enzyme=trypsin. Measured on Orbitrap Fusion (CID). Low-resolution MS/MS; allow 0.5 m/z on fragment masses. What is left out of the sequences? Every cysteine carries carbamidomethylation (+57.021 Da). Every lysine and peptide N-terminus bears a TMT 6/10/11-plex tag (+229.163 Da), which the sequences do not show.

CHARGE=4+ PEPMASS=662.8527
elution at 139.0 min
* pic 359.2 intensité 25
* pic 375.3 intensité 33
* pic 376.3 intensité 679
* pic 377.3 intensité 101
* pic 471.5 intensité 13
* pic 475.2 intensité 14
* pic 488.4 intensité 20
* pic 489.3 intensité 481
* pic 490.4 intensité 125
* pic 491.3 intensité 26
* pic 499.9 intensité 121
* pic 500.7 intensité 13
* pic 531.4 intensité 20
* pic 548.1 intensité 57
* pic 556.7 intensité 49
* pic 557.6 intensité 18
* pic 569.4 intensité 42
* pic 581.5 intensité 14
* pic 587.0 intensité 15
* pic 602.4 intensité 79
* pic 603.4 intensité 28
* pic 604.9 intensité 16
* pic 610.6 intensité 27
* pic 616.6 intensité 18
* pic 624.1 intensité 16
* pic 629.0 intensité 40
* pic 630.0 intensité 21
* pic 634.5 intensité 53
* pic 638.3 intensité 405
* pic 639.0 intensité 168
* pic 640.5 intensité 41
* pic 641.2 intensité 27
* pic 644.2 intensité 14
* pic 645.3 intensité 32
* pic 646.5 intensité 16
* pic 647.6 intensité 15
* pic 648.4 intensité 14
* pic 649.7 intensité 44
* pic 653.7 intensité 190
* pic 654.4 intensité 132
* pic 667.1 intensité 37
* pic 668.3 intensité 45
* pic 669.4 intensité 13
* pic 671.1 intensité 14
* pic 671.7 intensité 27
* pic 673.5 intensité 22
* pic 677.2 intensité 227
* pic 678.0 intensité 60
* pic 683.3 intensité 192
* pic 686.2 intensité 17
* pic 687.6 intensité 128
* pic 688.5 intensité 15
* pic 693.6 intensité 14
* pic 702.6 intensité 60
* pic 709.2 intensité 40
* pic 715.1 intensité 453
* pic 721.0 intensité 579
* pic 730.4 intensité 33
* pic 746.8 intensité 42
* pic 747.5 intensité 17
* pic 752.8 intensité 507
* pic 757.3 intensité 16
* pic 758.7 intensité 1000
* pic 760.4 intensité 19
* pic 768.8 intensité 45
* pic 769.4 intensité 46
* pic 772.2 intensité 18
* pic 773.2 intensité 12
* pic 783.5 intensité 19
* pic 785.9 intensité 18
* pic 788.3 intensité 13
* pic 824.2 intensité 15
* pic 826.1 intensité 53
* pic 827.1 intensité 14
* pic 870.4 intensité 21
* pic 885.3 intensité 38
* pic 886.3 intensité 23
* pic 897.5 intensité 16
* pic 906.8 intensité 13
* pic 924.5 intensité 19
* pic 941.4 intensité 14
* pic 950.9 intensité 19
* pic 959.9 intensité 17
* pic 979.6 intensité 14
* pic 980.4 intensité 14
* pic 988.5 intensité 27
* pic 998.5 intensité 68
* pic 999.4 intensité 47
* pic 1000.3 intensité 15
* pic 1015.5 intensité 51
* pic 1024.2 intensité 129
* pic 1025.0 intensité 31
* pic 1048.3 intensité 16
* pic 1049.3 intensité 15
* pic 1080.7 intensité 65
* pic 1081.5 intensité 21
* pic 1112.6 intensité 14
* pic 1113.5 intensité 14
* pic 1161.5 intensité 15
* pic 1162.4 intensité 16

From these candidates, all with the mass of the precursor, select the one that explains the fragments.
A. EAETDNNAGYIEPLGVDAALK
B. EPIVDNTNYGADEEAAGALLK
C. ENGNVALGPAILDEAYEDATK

B: EPIVDNTNYGADEEAAGALLK.

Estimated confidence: very high
Assigned peaks: 376.3 = y1; 377.3 = y1 iso1; 489.3 = y2; 490.4 = y2 iso1; 499.9 = b7^2; 569.4 = b3; 602.4 = y3; 603.4 = y3 iso1; 638.3 = b9^2; 668.3 = b4; 669.4 = b4 iso1; 673.5 = y4; 687.6 = y12^2; 730.4 = y5; 826.1 = y14^2; 988.5 = b17^2; 998.5 = b7; 999.4 = b7 iso1; 1024.2 = b18^2; 1080.7 = b19^2